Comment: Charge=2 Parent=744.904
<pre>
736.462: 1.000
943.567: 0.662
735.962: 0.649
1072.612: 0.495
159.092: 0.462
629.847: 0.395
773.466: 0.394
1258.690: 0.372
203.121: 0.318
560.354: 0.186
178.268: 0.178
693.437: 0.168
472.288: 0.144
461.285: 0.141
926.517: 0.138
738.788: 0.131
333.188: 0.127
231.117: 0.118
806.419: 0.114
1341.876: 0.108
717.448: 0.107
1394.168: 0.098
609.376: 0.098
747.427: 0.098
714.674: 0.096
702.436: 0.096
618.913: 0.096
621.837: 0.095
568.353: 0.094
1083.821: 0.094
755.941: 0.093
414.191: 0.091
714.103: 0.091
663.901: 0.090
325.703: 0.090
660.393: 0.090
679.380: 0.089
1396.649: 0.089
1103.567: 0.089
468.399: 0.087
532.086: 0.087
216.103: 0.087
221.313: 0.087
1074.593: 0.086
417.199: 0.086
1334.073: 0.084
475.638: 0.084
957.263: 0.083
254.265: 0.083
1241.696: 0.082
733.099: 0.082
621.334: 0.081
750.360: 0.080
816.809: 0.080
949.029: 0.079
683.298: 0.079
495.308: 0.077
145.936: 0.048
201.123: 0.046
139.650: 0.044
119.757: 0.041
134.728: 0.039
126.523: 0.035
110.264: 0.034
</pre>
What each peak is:
W immonium	159.092
a2	203.121
b2	231.117
y3	333.188
b3	417.199
y4	461.285
y9++	472.288
y5	560.354
y11-NH3++	621.334
y11-NH3++ M+1	621.837
y11++	629.847
y12++	679.380
y7	773.466
y9	943.567
y10	1072.612
y11	1258.690
Shortlist:
1) MVWEGLNVVKTGR, 99%
Calculated mass: 1487.7919 Da; Matched intensity: 42%; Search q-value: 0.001; Order not fixed by the main ion series: G5-L6, N7-V8, T11-R13

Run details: Sample origin: Homo sapiens. Cell lysis, HLA class I capture with W6/32 or HLA-DR capture with L243 on Protein A Sepharose, acetic acid elution, MWCO filtration, C18 StageTip desalting; nanoLC-MS/MS on in-house C18 columns, Orbitrap Elite (patients) or Fusion Lumos (cell lines). Sample details: clinical group: acute myeloid leukemia; extract: HLA-bound peptides (immunoprecipitation). The workflow contained no protease digestion step. Fragmentation mode: HCD.